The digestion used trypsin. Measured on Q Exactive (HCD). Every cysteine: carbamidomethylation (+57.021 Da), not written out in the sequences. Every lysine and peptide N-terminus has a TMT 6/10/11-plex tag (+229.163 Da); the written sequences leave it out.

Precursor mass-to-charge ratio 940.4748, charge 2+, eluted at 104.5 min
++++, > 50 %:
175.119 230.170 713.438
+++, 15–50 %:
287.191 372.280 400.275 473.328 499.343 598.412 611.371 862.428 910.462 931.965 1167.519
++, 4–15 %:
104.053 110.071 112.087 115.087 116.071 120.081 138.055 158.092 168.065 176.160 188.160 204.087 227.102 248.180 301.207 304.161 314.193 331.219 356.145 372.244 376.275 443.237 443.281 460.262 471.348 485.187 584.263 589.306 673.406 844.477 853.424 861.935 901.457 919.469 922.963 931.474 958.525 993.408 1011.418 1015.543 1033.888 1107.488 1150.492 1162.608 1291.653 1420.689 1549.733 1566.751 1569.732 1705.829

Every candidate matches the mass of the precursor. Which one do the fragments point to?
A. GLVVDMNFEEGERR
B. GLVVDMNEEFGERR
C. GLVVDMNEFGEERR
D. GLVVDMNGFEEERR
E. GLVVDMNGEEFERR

Final answer: D, GLVVDMNGFEEERR. The counts of b and y ions that match are 16 for A, 16 for B, 18 for C, 20 for D and 17 for E.

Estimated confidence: very high
Annotated peaks:
- y1, 175.12
- b5, 713.44
- tag ion, 230.17
- b2, 400.28
- b3, 499.34
- p-NH3(2+), 931.97
- a2, 372.28
- b1, 287.19
- b4, 598.41
- y9, 1167.52
- y2, 331.22
- b13, 1705.83
- a3, 471.35
- y9-NH3, 1150.49
- immonium R-NH3, 112.09
- p-H2O(2+), 931.47
- b7, 958.53
- b8, 1015.54
- b13(2+), 853.42
- b12, 1549.73
- b10, 1291.65
- b11, 1420.69
- immonium F, 120.08
- y1-NH3, 158.09
- b9, 1162.61
- y3, 460.26
- y9(2+), 584.26
- b6, 844.48
- y2-NH3, 314.19
- y4, 589.31
- immonium M, 104.05
- y3-NH3, 443.24